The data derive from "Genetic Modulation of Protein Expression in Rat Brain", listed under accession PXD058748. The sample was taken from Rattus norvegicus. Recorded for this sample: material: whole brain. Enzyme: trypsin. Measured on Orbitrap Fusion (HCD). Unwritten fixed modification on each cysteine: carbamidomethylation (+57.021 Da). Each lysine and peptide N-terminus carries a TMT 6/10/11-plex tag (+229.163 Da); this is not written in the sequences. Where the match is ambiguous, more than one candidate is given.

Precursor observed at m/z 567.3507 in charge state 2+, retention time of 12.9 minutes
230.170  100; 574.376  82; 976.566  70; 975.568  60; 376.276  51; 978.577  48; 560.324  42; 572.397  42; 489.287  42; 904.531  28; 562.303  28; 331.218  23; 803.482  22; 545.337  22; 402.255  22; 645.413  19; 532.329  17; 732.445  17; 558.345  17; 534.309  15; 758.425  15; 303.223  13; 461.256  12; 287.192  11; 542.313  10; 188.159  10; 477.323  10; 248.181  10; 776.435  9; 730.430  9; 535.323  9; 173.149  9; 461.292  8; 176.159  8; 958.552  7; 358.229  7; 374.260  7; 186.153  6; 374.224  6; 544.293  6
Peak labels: 230.170 cleaved tag, 303.223 a1, 331.218 b1, 374.260 a2, 376.276 y1, 402.255 b2, 461.292 a3, 477.323 y2, 489.287 b3, 532.329 a4, 542.313 b4-18, 558.345 p-18^2, 560.324 b4, 574.376 y3, 645.413 y4, 730.430 a6, 732.445 y5, 758.425 b6, 803.482 y6
Proposed peptide: TASAPTK
Estimated probability: 99%
Mods: only the fixed ones | Calculated mass: 1132.6858 Da | Precursor error: +1.0 ppm | Explained intensity: 55% | Bonds covered: 6 of 6 | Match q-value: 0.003 | Neutral mass: 1132.687 Da